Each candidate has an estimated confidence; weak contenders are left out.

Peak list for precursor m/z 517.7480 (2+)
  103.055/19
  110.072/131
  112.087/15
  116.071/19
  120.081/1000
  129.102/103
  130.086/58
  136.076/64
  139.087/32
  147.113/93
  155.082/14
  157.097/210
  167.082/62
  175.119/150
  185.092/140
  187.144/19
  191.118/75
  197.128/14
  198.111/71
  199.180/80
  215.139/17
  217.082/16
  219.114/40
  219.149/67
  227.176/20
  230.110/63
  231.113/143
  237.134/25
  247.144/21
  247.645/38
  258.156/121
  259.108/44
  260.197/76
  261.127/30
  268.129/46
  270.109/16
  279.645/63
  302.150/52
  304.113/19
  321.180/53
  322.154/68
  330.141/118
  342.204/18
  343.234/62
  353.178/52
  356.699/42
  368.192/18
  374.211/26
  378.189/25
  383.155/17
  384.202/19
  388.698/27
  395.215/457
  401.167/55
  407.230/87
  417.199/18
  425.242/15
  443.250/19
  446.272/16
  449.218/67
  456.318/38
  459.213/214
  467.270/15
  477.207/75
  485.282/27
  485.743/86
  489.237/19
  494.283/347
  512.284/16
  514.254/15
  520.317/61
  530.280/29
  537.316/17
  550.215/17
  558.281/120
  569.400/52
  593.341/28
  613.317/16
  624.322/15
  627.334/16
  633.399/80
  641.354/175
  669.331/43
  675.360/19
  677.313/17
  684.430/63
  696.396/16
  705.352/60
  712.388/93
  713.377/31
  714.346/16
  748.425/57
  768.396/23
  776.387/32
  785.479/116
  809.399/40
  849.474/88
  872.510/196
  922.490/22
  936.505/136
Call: [Gln->pyro-Glu]-QFAFVHM[Oxidation]R
Chance of being right: 0.99
Formula: C48H67N13O11S | Monoisotopic mass: 1033.4804 Da | Precursor mass error: +1.0 ppm | Matched intensity: 51% | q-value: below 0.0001
Ions assigned: 175.119 = y1; 322.154 = y2; 459.213 = y3; 558.281 = y4; 279.645 = y4++; 705.352 = y5; 353.178 = y5++; 776.387 = y6; 388.698 = y6++; 259.108 = b2; 330.141 = b3; 258.156 = y2-CH4SO; 395.215 = y3-CH4SO; 494.283 = y4-CH4SO; 247.645 = y4-CH4SO++; 641.354 = y5-CH4SO; 321.180 = y5-CH4SO++; 712.388 = y6-CH4SO; 356.699 = y6-CH4SO++; 231.113 = a2; 302.150 = a3; 384.202 = internal FVH; 110.072 = imm(H); 112.087 = imm(R-NH3); 120.081 = imm(F)

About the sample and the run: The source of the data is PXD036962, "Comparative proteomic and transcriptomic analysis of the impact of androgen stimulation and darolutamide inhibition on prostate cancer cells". Source organism: Homo sapiens. Protein cleavage by trypsin. Data were collected with HCD fragmentation on Q Exactive Plus.